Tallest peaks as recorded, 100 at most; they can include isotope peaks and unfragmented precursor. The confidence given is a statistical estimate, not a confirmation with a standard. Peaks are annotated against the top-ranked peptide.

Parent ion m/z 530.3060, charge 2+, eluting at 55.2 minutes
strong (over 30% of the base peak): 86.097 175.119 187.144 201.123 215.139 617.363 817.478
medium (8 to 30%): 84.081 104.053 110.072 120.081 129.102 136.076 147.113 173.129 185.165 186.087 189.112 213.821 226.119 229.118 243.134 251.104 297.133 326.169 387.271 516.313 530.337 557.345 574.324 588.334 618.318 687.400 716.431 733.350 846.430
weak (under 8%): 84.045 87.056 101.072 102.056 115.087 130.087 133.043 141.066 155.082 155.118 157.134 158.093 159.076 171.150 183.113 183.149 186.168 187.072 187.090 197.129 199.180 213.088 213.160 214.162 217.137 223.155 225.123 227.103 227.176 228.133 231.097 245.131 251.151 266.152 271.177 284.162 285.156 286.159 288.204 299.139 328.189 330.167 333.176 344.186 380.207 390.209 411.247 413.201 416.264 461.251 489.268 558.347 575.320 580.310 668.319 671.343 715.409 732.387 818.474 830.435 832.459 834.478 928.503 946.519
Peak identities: [(84.045, "imm E-H2O"), (86.097, "imm L/I"), (102.056, "imm E"), (158.093, "y1-NH3"), (175.119, "y1"), (215.139, "a2"), (225.123, "b2-H2O"), (243.134, "b2"), (271.177, "y2-NH3"), (288.204, "y2"), (326.169, "b3-H2O"), (330.167, "int(ETV)"), (344.186, "b3"), (387.271, "y3"), (516.313, "y4"), (617.363, "y5"), (716.431, "y6"), (817.478, "y7"), (818.474, "y7 isotope"), (928.503, "y8-H2O"), (946.519, "y8")]
Hits:
- LETVTEVIR (confident)
Modifications: none; Error: +0.3 ppm; Matched intensity: 39%; Cleavages seen: 8 of 8; From protein: Jouberin (Ahi1, Q8K3E5); Species: Mus musculus; Residues whose order the peaks leave open: none

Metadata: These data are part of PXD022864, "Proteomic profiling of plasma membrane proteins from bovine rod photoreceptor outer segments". Organisms in this study: Bos taurus and Mus musculus. Conditions of this sample: material: retina serial section; section number: 3. The protease used was trypsin. Instrument: Q Exactive HF, HCD.